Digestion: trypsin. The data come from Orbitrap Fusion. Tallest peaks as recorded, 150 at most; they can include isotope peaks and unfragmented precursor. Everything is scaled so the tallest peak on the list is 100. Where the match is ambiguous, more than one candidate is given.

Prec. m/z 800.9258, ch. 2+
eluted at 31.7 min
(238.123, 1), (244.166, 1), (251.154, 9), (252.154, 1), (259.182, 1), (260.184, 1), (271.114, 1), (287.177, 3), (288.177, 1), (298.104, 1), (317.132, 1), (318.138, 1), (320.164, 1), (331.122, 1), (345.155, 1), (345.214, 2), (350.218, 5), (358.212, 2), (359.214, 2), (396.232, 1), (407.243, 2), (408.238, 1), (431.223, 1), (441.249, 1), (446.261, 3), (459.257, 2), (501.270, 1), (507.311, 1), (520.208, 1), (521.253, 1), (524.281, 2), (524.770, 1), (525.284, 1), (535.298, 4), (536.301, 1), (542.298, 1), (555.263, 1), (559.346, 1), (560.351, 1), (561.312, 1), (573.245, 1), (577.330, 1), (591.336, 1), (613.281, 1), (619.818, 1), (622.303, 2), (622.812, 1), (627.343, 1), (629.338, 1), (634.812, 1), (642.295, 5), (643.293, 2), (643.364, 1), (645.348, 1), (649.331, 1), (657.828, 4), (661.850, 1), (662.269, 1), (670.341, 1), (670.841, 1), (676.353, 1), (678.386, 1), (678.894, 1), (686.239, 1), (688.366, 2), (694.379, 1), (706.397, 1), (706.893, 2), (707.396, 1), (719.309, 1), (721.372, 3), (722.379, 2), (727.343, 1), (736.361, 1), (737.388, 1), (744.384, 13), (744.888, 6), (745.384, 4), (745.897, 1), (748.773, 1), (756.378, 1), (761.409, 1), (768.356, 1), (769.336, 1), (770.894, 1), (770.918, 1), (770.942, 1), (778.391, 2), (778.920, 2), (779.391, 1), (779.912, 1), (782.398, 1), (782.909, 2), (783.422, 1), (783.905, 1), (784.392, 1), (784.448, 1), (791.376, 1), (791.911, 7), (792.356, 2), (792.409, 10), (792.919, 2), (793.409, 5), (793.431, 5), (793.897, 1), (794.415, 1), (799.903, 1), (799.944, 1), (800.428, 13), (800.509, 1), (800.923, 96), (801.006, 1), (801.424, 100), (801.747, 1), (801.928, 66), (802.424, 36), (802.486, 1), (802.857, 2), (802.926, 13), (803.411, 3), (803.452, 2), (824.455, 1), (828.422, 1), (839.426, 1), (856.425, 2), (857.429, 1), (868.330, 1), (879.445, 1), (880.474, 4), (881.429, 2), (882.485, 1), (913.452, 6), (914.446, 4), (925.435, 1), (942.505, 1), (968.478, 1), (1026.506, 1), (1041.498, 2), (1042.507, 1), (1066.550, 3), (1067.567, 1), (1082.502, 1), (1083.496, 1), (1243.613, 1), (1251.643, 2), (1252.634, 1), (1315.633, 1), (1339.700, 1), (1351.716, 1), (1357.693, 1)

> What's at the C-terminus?
That is lysine (K).

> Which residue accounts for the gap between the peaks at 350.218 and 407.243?
Spacing 57.025 -> glycine (G), residue mass 57.021.

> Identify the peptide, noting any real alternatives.
  LHVGQWGTYITTPK	0.99

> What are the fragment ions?
244.166 y2, 345.214 y3, 446.261 y4, 559.346 y5, 880.474 y8, 1066.550 y9, 1251.643 y11, 744.384 y13++, 251.154 b2, 350.218 b3, 407.243 b4, 535.298 b5, 721.372 b6, 778.391 b7, 879.445 b8, 1357.693 b12, 524.770 y9-H2O++, 431.223 b8-H2O++, 619.818 b11-H2O++, 1339.700 b12-H2O, 670.341 b12-H2O++, 791.911 parent-H2O++, 792.409 parent-NH3++, 800.923 parent++, 345.155 internal WGT, 536.301 b5 isotope, 560.351 y5 isotope, 670.841 b12-H2O++ isotope, 722.379 b6 isotope, 744.888 y13++ isotope, 745.384 y13++ 2nd isotope, 779.391 b7 isotope, 801.424 parent++ isotope, 801.928 parent++ 2nd isotope, 802.424 parent++ 3rd isotope

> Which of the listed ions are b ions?
b2, b3, b4, b5, b6, b7, b8 and b12.